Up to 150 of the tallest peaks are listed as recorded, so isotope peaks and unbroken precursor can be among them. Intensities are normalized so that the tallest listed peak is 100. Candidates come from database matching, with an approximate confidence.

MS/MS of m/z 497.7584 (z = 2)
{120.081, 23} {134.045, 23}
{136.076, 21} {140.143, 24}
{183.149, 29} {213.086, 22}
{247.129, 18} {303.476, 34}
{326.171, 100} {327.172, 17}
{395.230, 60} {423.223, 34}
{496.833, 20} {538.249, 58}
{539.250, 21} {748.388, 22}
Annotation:
134.045 y1 +D
247.129 y2 +L
213.086 b2 +DP
326.171 b3 +L
423.223 b4 +P
538.249 b5 +D
748.388 b7 +PL
395.230 a4
327.172 b3 isotope
539.250 b5 isotope
Suggested sequence: DPLPDPLLD
Est. probability: 99%
Not ruled out: none
Mods: none
Theoretical neutral mass: 993.5019 Da
Precursor mass error: +0.4 ppm
Intensity explained: 71%
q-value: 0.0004
Observed mass: 993.502 Da
Stretches of unproven order: D1-P2, P6-L7

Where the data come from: Species of origin: Homo sapiens. Sputum solubilised with DTT in PBS, centrifuged; RapiGest, iodoacetamide alkylation, trypsin digestion, Evotip C18 desalting; label-free nano-LC-MS/MS on Q Exactive HF, 35 min gradient, data-dependent top-16 HCD, positive mode. Sample details: material: sputum. Cleavage enzyme: trypsin. Recorded on Q Exactive HF.